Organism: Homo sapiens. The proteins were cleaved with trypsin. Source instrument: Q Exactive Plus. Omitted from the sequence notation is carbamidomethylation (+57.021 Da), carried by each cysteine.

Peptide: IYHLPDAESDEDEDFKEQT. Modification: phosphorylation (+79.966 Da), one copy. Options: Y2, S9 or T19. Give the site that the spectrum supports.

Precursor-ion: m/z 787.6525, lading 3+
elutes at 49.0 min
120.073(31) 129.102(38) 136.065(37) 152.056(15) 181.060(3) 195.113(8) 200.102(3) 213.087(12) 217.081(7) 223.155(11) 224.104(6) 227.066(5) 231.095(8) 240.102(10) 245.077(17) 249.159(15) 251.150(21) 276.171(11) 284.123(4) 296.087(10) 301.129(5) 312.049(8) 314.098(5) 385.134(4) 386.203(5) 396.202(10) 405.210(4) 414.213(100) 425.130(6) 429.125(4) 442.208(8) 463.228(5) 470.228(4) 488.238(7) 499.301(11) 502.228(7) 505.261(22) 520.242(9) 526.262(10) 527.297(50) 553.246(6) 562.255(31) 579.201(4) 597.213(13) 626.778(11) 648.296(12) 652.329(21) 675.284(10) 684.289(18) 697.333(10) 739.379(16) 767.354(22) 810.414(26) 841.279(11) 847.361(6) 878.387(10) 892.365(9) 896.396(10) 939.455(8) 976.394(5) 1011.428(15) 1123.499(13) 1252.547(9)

Putting the modification on S9 matches b3 at 414.213, b4 at 527.297 and b7 at 810.414; putting it on Y2 does not. On the basis of y4 at 505.261, y5 at 652.329 and y6 at 767.354, the site that fits is S9, not T19. Modification site S9, peptide IYHLPDAES(ph)DEDEDFKEQT.

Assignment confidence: 0.99
Assigned peaks: b3 at 414.213, b4 at 527.297, b10-H3PO4^2+ at 562.255, b7 at 810.414, y6 at 767.354, y4 at 505.261, y5 at 652.329, HL internal at 251.150, b12-H3PO4^2+ at 684.289, DE internal at 245.077, b6 at 739.379, a2 at 249.159, y8 at 1011.428, b10-H3PO4 at 1123.499, PD internal at 213.087, HL-CO internal at 223.155, a4 at 499.301, FK internal at 276.171, b11-H3PO4^2+ at 626.778, y7-H2O at 878.387, b3-H2O at 396.202, y7 at 896.396, EDFK internal at 520.242, b11-H3PO4 at 1252.547, b8 at 939.455, y2-NH3 at 231.095, DE-CO internal at 217.081, y4-NH3 at 488.238, KEQ internal at 386.203, YH internal at 301.129, DE-H2O internal at 227.066, HLPD internal at 463.228, FKE internal at 405.210, PDA internal at 284.123, b8^2+ at 470.228